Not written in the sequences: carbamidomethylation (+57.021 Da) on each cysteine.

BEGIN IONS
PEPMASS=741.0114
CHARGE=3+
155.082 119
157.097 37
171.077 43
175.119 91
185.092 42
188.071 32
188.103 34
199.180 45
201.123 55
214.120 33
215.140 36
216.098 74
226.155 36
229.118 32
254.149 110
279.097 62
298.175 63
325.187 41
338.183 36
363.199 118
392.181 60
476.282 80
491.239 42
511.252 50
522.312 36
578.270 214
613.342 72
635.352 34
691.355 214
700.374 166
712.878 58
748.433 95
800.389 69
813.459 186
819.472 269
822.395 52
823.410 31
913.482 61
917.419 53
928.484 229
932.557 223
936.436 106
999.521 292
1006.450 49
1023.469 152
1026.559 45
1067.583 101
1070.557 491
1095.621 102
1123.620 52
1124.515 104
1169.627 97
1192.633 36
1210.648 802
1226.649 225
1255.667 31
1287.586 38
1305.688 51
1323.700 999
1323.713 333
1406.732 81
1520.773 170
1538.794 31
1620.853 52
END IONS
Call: NNCTIFLAYTSNMISCGVR, 0.90
PTMs: only the fixed ones; Elemental formula: C93H149N27O30S3; Monoisotopic mass: 2220.0126 Da; Backbone bonds with an ion: 9 of 18; Protein: deoxyhypusine synthase (NEMVEDRAFT_v1g172583, A7SNR4); Taxon: Nematostella vectensis; Residues the ladder does not order: N1-A8, C16-V18
Fragment ions: 175.12 = y(1), 491.24 = y(4), 578.27 = y(5), 691.36 = y(6), 822.40 = y(7), 917.42 = b(8)-NH3, 936.44 = y(8), 1006.45 = y(9)-NH3, 1023.47 = y(9), 1124.52 = y(10), 1287.59 = y(11)

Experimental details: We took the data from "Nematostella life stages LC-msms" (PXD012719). The biological material was derived from Nematostella vectensis. The digest was prepared with trypsin. The mass spectrometer was Q Exactive. These are deconvoluted peaks, so an ion of higher charge, the precursor included, can appear at its 1+ m/z.